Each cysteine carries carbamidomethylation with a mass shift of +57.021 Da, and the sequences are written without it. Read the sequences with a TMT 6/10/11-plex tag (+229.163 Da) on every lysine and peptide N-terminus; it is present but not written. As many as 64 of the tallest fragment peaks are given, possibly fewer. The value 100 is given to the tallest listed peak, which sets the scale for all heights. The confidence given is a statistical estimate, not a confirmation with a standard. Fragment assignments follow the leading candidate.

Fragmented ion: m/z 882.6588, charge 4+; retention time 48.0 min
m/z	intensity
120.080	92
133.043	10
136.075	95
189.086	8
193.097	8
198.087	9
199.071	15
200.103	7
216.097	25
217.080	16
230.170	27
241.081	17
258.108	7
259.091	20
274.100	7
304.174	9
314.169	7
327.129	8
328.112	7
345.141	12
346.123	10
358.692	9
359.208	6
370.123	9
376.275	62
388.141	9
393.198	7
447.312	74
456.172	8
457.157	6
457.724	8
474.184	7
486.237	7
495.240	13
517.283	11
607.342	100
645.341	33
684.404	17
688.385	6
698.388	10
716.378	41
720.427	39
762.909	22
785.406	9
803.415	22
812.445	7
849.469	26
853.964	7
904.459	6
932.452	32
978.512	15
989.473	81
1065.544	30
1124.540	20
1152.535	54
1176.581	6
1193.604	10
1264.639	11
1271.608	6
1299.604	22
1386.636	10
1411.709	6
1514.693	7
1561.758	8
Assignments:
376.275,y1
447.312,y2
607.342,y3
304.174,y3 2+
720.427,y4
849.469,y5
978.512,y6
1065.544,y7
1193.604,y8
1264.639,y9
1411.709,y10
359.208,b1
517.283,b3
645.341,b4
716.378,b5
803.415,b6
932.452,b7
989.473,b8
1152.535,b9
1299.604,b10
1386.636,b11
1514.693,b12
1176.581,y8-NH3
785.406,b6-H2O
688.385,a5
904.459,a7
1124.540,a9
1271.608,a10
189.086,SE-CO internal
198.087,SQ-H2O internal
199.071,SE-H2O internal
200.103,QA internal
216.097,SQ internal
217.080,SE internal
241.081,EE-H2O internal
258.108,QE internal
259.091,EE internal
327.129,SQE-H2O internal
328.112,SEE-H2O internal
345.141,SQE internal
346.123,SEE internal
474.184,SQEE internal
120.080,immonium F
133.043,immonium C(cam)
136.075,immonium Y
230.170,whole tag
Top hit: EGTQASEGYFSQSQEEEFAQSEELCAK, confident
PTMs: only the fixed ones | Molecular formula: C144[13C]8H229N35[15N]2O57S | Error: -0.8 ppm | Matched intensity: 87% | Cleavages seen: 21 of 26 | Protein: Drebrin (DBN1, Q16643) | Position in protein: 589-615 | Order not fixed by the main ion series: G2-T3, S13-E17

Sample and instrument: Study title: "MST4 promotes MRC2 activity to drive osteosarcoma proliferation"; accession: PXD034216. organism=Homo sapiens. Sample conditions: strain: SaOS-2; material: osteosarcoma cells; tmt mix: MST4 overexpression and empty vector control, three replicates each. Digestion enzyme: trypsin. Acquired on Orbitrap Fusion with HCD.